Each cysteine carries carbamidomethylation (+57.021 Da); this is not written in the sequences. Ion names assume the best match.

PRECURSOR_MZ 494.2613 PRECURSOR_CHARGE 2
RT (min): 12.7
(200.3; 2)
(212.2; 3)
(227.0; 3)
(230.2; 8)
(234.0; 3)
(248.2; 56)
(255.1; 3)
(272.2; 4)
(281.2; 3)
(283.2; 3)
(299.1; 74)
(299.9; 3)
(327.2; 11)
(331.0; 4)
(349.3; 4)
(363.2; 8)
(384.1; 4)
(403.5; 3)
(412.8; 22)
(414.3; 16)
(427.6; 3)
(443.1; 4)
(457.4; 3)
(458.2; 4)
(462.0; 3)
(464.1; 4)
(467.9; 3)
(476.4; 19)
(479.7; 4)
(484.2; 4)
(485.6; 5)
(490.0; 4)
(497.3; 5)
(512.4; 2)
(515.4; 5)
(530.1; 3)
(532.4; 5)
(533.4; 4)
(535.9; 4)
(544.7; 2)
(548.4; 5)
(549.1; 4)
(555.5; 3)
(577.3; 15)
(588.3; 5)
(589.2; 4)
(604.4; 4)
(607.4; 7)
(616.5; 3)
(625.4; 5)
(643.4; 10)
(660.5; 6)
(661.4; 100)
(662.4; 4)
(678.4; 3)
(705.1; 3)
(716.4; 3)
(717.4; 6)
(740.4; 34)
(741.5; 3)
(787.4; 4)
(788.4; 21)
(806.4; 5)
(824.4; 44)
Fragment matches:
* 248.2 = y2 +TK
* 363.2 = y3 +D
* 476.4 = y4 +L
* 604.4 = y5 +K
* 661.4 = y6 +G
* 824.4 = y7 +Y
* 412.8 = y7^2+
* 327.2 = b2 +YY
* 384.1 = b3 +G
* 512.4 = b4 +K
* 625.4 = b5 +L
* 740.4 = b6 +D
* 458.2 = y4-H2O
* 643.4 = y6-H2O
* 607.4 = b5-H2O
* 299.1 = a2
* 662.4 = y6 13C
* 741.5 = b6 13C
Best match: YYGKLDTK
Probability correct: 99%
Other contenders: none
Modified residues: none; Elemental formula: C46H70N10O14; Precursor error: +0.8 ppm; Explained intensity: 66%; Bond coverage: 6 of 7; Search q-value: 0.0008; Organism: Caenorhabditis elegans; Neutral mass: 986.508 Da; Residues the ladder does not order: T7-K8

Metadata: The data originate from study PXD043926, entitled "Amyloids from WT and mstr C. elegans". Material from Caenorhabditis elegans was analysed. Protease for the digest: trypsin. These are HCD spectra acquired on Orbitrap Fusion Lumos. MS2 resolution: low (0.5 m/z tolerance).